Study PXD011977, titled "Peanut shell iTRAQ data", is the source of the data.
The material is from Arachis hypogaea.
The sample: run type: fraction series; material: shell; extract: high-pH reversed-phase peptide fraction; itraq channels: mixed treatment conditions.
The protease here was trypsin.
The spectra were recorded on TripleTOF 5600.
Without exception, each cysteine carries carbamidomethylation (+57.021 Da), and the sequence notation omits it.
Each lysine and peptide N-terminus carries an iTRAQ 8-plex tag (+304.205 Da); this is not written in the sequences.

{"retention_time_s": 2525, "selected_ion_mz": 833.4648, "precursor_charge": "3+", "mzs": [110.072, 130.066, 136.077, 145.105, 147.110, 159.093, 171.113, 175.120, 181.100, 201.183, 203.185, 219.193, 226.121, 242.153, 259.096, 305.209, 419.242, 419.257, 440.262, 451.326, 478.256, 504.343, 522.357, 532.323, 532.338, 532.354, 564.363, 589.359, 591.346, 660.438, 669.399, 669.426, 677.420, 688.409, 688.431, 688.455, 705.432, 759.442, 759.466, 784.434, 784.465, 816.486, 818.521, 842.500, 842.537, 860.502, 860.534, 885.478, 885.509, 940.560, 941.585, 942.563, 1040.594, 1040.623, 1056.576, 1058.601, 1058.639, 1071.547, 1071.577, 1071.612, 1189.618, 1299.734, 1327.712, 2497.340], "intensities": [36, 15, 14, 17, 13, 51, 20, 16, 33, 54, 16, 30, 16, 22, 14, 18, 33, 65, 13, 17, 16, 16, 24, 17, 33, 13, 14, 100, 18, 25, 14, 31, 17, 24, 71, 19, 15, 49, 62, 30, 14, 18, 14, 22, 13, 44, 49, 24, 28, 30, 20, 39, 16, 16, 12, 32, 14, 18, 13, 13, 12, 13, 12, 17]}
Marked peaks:
y2 522.36
y3 669.43
y8 1327.71
b1 419.26
b2 532.34
b3 589.36
b4 688.43
b5 759.47
b6 860.50
b8 1058.60
b10 1299.73
b6-H2O 842.50
b8-H2O 1040.59
a2 504.34
a4 660.44
imm(W) 159.09
Proposed peptide: NIGVATPTLQEWTNFKA
Assignment confidence: confident
Other possibilities: none close
Monoisotopic mass: 2497.3790 Da | Precursor error: -2.6 ppm | Share of listed intensity explained: 38% | Bond coverage: 11 of 16 | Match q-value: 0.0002 | Protein's organism: Arachis hypogaea | Observed mass: 2497.373 Da | Order not shown by the fragments: P7-T8, E11-N14, K16-A17